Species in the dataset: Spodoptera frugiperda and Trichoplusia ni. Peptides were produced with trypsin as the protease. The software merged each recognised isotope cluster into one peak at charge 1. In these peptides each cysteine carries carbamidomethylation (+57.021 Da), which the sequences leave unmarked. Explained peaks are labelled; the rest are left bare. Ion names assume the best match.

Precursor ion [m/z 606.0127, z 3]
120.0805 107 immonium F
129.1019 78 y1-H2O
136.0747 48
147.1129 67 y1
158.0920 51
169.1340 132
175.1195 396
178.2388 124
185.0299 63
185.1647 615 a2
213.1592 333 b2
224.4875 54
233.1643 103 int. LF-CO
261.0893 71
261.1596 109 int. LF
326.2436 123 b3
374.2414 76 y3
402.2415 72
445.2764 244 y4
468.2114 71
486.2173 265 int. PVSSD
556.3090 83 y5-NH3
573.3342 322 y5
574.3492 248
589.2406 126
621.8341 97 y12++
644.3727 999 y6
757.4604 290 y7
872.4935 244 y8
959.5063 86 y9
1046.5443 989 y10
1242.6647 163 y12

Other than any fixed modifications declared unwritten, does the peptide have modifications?
No modification to report.

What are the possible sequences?
1. VLLFTPVSSDLAQANLK 0.99

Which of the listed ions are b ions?
b2 and b3.

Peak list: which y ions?
y1, y3, y4, y5, y6, y7, y8, y9, y10 and y12.